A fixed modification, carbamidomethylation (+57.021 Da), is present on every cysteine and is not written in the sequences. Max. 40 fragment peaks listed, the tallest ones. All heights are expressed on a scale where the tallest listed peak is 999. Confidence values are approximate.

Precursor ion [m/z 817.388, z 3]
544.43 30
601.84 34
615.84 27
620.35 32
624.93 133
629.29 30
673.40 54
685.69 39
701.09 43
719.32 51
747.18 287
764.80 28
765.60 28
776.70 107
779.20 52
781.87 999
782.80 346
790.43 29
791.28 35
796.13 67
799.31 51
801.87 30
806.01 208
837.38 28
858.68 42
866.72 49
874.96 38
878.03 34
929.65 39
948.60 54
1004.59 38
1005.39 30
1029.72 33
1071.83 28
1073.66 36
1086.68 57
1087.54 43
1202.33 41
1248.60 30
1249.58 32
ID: EQHSTINYNDPFGEVVDISASK
Confidence: fairly high
PTMs: none
Chemical formula: C106H160N28O39
Share of listed intensity explained: 11%
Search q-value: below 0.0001
Measured neutral mass: 2449.142 Da
Fragment annotation:
544.43 30 unknown
601.84 34 unknown
615.84 27 unknown
620.35 32 y6
624.93 133 y12++
629.29 30 unknown
673.40 54 unknown
685.69 39 unknown
701.09 43 unknown
719.32 51 y7
747.18 287 unknown
764.80 28 unknown
765.60 28 unknown
776.70 107 unknown
779.20 52 unknown
781.87 999 unknown
782.80 346 unknown
790.43 29 unknown
791.28 35 unknown
796.13 67 unknown
799.31 51 unknown
801.87 30 unknown
806.01 208 unknown
837.38 28 unknown
858.68 42 unknown
866.72 49 unknown
874.96 38 unknown
878.03 34 y16++
929.65 39 unknown
948.60 54 unknown
1004.59 38 y10
1005.39 30 y10 isotope
1029.72 33 unknown
1071.83 28 unknown
1073.66 36 b19++
1086.68 57 unknown
1087.54 43 unknown
1202.33 41 unknown
1248.60 30 y12
1249.58 32 unknown

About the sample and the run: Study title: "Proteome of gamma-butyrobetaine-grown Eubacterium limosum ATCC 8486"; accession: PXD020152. Biological source: Eubacterium limosum. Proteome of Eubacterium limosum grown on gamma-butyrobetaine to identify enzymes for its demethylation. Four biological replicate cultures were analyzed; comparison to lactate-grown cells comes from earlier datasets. The sample: strain: ATCC 8486; genome: CP019962.1; material: cells; treatment: gamma-butyrobetaine as growth substrate; dose: 50 mM; medium: defined anaerobic low salt medium. Peptides were generated by digestion with trypsin. The mass spectrometer used for acquisition was Orbitrap Fusion. Fragments were measured at unit resolution, so match them within 0.5 m/z.